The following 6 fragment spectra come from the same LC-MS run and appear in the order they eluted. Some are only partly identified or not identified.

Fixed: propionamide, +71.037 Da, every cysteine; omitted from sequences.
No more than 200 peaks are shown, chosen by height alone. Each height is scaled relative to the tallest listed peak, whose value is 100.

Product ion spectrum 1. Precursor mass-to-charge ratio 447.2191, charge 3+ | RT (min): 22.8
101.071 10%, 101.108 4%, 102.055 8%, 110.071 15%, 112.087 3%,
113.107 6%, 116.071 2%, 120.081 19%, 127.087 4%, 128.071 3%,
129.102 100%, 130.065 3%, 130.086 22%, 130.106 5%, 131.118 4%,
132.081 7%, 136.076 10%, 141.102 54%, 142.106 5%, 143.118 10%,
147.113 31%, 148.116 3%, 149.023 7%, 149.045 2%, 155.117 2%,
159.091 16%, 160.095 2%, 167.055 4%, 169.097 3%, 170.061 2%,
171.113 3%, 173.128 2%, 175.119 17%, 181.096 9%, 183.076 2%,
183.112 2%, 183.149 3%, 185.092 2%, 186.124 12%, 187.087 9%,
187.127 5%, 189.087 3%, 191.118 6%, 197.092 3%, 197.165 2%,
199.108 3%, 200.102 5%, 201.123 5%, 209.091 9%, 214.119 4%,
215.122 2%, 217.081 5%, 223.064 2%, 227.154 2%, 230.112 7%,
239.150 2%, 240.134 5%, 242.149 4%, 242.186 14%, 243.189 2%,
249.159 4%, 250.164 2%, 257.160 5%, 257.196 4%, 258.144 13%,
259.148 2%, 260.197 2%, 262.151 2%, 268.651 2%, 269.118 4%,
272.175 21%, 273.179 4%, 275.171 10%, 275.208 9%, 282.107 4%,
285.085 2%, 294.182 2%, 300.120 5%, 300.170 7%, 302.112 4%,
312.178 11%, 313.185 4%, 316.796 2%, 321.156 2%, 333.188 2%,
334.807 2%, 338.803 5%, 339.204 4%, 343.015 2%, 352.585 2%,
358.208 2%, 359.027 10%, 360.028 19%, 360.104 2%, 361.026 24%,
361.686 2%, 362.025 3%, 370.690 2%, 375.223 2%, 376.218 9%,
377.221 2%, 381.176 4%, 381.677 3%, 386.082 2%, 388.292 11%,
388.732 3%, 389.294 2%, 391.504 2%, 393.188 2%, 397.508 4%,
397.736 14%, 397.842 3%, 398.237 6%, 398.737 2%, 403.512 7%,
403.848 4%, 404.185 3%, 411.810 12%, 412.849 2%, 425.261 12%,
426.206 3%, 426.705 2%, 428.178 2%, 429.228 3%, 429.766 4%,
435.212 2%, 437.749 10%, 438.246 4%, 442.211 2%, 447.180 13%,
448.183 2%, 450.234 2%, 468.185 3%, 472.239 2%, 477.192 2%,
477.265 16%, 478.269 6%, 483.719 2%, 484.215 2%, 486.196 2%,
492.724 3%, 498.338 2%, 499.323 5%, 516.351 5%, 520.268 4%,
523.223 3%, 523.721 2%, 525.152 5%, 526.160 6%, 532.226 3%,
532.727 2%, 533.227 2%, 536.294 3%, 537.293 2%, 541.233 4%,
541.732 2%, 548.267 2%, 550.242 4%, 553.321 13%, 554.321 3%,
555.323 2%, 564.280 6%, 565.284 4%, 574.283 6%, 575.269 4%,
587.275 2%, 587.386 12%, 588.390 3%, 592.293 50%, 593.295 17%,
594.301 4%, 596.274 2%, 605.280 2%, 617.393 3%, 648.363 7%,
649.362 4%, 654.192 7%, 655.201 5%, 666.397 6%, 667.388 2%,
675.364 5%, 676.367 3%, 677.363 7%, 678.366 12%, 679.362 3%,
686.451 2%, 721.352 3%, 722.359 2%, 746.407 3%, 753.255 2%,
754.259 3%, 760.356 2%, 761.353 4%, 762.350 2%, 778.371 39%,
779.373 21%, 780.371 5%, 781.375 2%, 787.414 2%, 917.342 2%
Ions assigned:
- 129.102: y1-H2O
- 147.113: y1
- 130.086: y1-NH3
- 242.186: b2
- 587.386: y5
- 388.292: y3
- 101.071: imm Q
- 275.208: y2
- 102.055: imm E
- 654.192: b5
- 516.351: y4
- 130.106: y1-H2O M+1
- 655.201: b5 M+1
- 525.152: b4
- 499.323: y4-NH3
- 257.196: y2-H2O
- 101.108: imm K
- 588.390: y5 M+1
- 148.116: y1 M+1
- 753.255: b6
- 498.338: y4-H2O
- 686.451: y6
- 389.294: y3 M+1
- 243.189: b2 M+1
Putative peptide: LKDDEVAQLKK and an iron(III) ion in place of three protons (+52.911 Da), position not fixed by the fragments
Certainty: 0.40
Alternative assignments: something unlisted (confidence 0.60)

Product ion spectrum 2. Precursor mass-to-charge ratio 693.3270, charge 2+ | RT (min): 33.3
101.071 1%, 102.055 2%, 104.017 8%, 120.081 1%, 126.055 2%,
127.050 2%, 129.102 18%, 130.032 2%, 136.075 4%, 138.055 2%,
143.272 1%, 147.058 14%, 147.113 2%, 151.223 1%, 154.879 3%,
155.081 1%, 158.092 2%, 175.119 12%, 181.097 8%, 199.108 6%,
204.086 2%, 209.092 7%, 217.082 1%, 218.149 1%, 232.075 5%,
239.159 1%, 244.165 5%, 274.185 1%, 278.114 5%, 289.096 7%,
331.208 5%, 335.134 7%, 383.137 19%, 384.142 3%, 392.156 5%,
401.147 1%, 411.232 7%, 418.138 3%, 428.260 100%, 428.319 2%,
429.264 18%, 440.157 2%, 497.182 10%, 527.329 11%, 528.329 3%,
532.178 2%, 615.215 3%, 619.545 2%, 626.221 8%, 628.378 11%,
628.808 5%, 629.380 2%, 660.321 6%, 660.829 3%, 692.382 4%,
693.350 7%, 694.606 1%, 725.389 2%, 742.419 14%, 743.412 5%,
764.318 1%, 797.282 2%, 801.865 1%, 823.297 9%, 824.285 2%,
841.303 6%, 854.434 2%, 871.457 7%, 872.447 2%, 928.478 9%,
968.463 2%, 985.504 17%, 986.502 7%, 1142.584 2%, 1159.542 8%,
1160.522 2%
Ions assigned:
- 428.260: y4
- 383.137: b3-H2O
- 429.264: y4 M+1
- 985.504: y10
- 742.419: y7
- 175.119: y1
- 527.329: y5
- 628.378: y6
- 497.182: b5-H2O
- 928.478: y9
- 1159.542: y11
- 626.221: b6-H2O
- 871.457: y8
- 986.502: y10 M+1
- 209.092: b2-H2O
- 411.232: y4-NH3
- 289.096: int(CGG)
- 841.303: b8-H2O
- 199.108: a2
- 628.808: y12++
- 232.075: int(CG)
- 331.208: y3
- 528.329: y5 M+1
- 384.142: b3-H2O M+1
- 418.138: int(CGGQ[+0.9840])
- 102.055: a1
- 158.092: y1-NH3
- 440.157: b4-H2O
- 854.434: y8-NH3
- 968.463: y10-NH3
- 629.380: y6 M+1
- 725.389: y7-NH3
- 155.081: int(PG)
- 401.147: b3
- 274.185: y2
Putative peptide: EPCGGQ[+0.9840]NTVPGVR
Certainty: 0.85
Alternative assignments: EPCGGQN[+0.9840]TVPGVR (confidence 0.10)
Too few site-determining ions to place the modification firmly.
PTMs: deamidation on Q6; Bonds covered: 12 of 12; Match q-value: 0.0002; Residues whose order the peaks leave open: none

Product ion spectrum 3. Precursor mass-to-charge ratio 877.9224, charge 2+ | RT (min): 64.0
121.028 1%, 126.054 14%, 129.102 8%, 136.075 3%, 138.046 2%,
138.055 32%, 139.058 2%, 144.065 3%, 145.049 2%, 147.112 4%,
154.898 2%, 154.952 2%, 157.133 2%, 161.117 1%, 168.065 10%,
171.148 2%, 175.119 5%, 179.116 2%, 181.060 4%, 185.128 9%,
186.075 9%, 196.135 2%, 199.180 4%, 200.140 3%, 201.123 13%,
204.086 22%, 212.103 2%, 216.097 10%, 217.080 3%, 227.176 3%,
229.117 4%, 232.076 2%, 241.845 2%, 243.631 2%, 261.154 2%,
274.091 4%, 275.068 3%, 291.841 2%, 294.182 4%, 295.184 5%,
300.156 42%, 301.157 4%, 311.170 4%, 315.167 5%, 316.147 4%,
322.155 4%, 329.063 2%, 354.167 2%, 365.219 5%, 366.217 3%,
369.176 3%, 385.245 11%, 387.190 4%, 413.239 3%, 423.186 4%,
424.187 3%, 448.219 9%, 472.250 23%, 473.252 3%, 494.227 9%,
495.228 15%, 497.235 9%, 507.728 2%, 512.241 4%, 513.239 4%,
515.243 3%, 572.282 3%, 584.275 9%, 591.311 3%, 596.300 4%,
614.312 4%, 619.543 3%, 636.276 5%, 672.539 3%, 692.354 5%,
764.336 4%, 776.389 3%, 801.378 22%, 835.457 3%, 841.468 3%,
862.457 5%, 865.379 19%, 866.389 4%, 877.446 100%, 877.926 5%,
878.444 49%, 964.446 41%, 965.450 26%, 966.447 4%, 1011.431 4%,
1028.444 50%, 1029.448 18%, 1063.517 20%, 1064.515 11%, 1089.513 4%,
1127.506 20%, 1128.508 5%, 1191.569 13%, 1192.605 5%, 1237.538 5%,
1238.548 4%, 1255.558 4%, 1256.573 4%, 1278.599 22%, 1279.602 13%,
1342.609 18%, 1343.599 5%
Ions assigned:
- 1028.444: y8
- 300.156: b3
- 964.446: y8-CH4SO
- 965.450: y8-CH4SO M+1
- 1278.599: y11-CH4SO
- 801.378: y7-CH4SO
- 1063.517: y9-CH4SO
- 1127.506: y9
- 865.379: y7
- 1029.448: y8 M+1
- 1342.609: y11
- 1279.602: y11-CH4SO M+1
- 1191.569: y10-CH4SO
- 385.245: a4
- 1064.515: y9-CH4SO M+1
- 185.128: b2
- 175.119: y1
- 877.926: parent++
- 315.167: int(SQV)
- 1128.508: y9 M+1
- 636.276: y5
- 966.447: y8-CH4SO M+2
- 764.336: y6
- 1255.558: y10
- 301.157: b3 M+1
- 316.147: int(DIS)
- 1011.431: y8-NH3
- 866.389: y7 M+1
- 322.155: y2
- 413.239: b4
- 136.075: imm Y
- 157.133: a2
Putative peptide: IADISQVYTQNAEM[+15.9949]R
Certainty: 0.99
PTMs: oxidation on M14; Bonds covered: 11 of 14; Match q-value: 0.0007; Residues whose order the peaks leave open: I1-A2, N11-E13

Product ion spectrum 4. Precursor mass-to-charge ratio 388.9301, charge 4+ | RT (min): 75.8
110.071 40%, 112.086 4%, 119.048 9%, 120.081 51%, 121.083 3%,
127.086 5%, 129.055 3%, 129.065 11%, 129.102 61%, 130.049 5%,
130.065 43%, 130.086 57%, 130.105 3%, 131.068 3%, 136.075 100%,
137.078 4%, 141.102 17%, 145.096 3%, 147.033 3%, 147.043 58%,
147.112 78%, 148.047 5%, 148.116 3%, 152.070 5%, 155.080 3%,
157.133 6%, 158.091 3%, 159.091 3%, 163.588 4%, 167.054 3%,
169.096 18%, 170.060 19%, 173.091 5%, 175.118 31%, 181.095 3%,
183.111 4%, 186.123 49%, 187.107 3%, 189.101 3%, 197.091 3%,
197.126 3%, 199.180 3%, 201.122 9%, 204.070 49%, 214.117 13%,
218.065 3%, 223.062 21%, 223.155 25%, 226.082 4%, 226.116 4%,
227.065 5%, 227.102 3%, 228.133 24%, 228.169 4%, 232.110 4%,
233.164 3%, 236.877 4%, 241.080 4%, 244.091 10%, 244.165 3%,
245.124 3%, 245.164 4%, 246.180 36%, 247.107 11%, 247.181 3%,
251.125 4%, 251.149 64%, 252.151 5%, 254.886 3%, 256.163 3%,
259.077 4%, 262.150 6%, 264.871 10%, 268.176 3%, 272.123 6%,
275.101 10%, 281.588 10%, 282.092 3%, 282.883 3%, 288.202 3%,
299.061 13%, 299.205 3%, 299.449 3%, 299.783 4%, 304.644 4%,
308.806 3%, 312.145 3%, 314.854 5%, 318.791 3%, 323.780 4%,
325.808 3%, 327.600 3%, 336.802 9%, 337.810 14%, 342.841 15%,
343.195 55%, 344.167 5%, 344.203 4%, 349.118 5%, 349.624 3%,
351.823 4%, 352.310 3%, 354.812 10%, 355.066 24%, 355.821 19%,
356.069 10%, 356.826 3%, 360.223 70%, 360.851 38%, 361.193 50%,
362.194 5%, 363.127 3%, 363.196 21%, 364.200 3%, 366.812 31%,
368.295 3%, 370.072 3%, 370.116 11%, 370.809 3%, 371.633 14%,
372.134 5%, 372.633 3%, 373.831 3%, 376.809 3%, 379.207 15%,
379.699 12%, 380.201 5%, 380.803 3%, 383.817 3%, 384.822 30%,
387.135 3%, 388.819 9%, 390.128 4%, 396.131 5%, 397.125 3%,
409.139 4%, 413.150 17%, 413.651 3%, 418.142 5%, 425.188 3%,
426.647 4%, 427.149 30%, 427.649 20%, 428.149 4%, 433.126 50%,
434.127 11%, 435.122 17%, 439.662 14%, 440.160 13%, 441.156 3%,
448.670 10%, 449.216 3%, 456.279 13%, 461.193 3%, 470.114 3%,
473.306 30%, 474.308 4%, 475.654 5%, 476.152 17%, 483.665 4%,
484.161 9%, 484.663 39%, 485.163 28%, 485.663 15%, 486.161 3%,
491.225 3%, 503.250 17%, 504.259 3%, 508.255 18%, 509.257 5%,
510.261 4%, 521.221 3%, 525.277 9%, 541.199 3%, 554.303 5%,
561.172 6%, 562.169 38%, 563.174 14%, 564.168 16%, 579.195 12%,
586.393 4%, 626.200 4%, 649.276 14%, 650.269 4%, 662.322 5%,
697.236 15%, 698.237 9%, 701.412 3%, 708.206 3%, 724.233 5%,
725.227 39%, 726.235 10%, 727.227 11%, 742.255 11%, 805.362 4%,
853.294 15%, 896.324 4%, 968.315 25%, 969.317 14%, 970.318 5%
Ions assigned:
- 136.075: imm Y
- 147.112: y1
- 360.223: y3
- 251.149: b2
- 129.102: y1-H2O
- 130.086: y1-NH3
- 343.195: y3-NH3
- 361.193: b3-H2O
- 110.071: imm H
- 246.180: y2
- 473.306: y4
- 223.155: a2
- 379.207: b3
- 456.279: y4-NH3
- 484.161: b7++
- 362.194: b3-H2O M+1
- 252.151: b2 M+1
- 474.308: y4 M+1
- 426.647: b6++
- 137.078: imm Y M+1
- 228.169: y2-H2O
- 586.393: y5
- 701.412: y6
- 247.181: y2 M+1
- 148.116: y1 M+1
Putative peptide: HLQEYQDLLNVK plus an iron(III) ion in place of three protons (+52.911 Da), site not determined
Certainty: 0.90

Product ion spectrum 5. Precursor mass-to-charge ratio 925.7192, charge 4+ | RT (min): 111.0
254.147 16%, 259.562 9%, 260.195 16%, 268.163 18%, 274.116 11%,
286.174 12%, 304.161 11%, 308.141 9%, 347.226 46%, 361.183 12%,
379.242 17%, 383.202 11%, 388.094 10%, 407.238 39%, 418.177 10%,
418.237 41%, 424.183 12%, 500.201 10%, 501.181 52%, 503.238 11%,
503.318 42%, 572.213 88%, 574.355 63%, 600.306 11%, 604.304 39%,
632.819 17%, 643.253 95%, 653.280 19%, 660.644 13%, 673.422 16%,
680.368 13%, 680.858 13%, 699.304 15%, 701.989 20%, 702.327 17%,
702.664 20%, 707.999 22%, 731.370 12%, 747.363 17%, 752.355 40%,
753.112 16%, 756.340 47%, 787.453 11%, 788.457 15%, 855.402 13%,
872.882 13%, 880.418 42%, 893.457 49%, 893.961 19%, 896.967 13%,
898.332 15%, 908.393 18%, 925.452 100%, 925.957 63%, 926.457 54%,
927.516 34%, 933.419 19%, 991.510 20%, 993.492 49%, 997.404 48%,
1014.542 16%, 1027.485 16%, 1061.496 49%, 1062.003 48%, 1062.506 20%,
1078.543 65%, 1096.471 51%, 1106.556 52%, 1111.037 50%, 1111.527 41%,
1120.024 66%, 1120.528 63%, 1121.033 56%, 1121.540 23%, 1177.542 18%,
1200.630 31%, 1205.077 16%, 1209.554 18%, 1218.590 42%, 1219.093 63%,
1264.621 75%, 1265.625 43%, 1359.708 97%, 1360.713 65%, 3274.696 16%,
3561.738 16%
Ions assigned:
- 925.452: parent++++
- 1264.621: y12
- 1120.024: b21++
- 1078.543: y11
- 574.355: y6
- 1120.528: b21++ M+1
- 1121.033: b21++ M+2
- 1111.037: b21-H2O++
- 1061.496: b20-H2O++
- 1062.003: b20-H2O++ M+1
- 347.226: y3
- 1265.625: y12 M+1
- 503.318: y5
- 407.238: b4
- 927.516: y10-CH4SO
- 1200.630: y12-CH4SO
- 1121.540: b21++ M+3
- 1062.506: b20-H2O++ M+2
- 991.510: y10
- 379.242: a4
- 632.819: y12++
- 673.422: y7
- 260.195: y2
- 788.457: y8 M+1
- 787.453: y8
- 383.202: int(PVW)
Putative peptide: LGVHPLSCHGWVLGEHGDSSVPVWSGM[+15.9949]NVAGVSLK at M+1
Certainty: 0.90
PTMs: oxidation on M27; Bonds covered: 11 of 34; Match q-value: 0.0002; Residues whose order the peaks leave open: L1-H4, P5-V21, P22-V23, G26-M27, G31-V32, L34-K35

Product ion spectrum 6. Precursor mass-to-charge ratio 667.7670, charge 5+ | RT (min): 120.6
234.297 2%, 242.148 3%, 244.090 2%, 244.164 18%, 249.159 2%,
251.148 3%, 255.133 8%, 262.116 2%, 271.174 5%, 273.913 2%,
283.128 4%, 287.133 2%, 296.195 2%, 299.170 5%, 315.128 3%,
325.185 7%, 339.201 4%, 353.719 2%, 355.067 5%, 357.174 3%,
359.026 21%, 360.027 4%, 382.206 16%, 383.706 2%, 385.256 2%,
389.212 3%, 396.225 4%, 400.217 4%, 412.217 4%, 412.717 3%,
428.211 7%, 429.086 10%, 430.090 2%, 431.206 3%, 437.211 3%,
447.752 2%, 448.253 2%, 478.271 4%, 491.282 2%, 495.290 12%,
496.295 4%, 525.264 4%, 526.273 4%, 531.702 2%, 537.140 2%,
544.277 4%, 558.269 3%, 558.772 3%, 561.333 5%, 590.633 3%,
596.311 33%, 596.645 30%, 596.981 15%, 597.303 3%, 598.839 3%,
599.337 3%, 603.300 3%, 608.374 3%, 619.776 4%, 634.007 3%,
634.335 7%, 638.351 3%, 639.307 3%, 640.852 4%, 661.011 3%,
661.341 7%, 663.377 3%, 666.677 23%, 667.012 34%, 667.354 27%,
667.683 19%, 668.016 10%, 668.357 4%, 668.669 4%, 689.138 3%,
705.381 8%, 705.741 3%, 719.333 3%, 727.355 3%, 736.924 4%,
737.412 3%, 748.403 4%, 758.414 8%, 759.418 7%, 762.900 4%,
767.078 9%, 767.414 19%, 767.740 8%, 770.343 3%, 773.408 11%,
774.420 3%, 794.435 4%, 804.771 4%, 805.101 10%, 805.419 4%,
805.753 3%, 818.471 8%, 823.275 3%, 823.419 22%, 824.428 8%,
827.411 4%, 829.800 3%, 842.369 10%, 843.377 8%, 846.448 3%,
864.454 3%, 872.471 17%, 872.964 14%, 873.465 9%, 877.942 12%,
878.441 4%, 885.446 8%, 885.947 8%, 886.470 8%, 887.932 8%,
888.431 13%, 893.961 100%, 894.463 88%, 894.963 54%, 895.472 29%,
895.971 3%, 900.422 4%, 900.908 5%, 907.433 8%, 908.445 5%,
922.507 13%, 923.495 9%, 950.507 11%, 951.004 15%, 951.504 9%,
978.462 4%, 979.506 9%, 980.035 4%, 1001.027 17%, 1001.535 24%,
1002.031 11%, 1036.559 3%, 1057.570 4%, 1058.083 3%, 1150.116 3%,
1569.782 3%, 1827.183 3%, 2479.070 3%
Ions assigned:
- 1001.535: b29+++
- 823.419: b9
- 824.428: b9 M+1
- 428.211: b5
- 400.217: a5
- 805.419: b9-H2O
- 748.403: b8-H2O
- 526.273: b6 M+1
- 525.264: b6
- 242.148: b3
- 638.351: b7
- 357.174: b4
Putative peptide: IAGDAPLQGVLGGALTIPCHVHYLRPPPSRR at M+2
Certainty: 0.75
Alternative assignments: something unlisted (confidence 0.25)

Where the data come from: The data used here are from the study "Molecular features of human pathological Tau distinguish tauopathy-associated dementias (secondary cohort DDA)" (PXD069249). Biological source: Homo sapiens. Pathological Tau was isolated from post-mortem brain tissue of people with different tauopathies to find disease-specific molecular features. This subset compares progressive supranuclear palsy, corticobasal degeneration and Pick's disease in one brain region (Brodmann area 39). Experimental condition: material: brain tissue, Brodmann area 39; extract: sarkosyl-insoluble fraction; clinical group: corticobasal degeneration. The sample was digested using trypsin. Instrument used: Q Exactive HF. Fragmentation used: HCD.